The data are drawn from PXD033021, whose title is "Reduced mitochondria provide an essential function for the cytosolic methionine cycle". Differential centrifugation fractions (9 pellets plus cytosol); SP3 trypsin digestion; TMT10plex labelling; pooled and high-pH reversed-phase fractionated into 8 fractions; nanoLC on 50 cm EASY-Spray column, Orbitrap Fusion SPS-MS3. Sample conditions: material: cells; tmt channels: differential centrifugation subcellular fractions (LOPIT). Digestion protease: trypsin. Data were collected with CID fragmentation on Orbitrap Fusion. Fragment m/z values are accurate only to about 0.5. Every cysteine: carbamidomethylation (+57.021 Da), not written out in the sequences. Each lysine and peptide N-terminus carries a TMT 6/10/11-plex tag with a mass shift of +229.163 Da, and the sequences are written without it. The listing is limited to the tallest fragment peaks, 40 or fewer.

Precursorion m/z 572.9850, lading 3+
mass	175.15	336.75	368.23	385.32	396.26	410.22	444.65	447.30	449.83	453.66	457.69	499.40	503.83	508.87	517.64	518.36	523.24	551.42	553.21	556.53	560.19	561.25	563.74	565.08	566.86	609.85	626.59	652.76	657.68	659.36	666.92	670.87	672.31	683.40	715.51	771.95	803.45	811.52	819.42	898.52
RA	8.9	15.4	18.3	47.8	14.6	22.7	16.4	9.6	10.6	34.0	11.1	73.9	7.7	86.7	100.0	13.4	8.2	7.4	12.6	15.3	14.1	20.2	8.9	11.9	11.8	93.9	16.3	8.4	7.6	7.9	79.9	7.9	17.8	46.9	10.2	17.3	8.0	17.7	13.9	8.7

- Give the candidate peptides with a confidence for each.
  HSFAFSQLANPIR
Probability correct: 0.99
Other candidates: none

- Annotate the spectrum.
  175.15 → y1
336.75 → b4^2
368.23 → y3-NH3
385.32 → y3
410.22 → b5^2
449.83 → y8^2
453.66 → b6^2
499.40 → y4
508.87 → b7-H2O^2
517.64 → b7^2
523.24 → y9^2
609.85 → b9^2
657.68 → b10-H2O^2
666.92 → b10^2
672.31 → b4
683.40 → y6
715.51 → b11^2
771.95 → b12^2
811.52 → y7
819.42 → b5
898.52 → y8

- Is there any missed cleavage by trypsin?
  No missed cleavages.

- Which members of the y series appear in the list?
  y1, y3, y4, y6, y7, y8 and y9.

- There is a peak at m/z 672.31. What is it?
  The peak at m/z 672.31 is the ion b4, which here means the first 4 residues (HSFA), charge 1+.

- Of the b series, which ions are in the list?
  b4, b5, b6, b7, b9, b10, b11 and b12.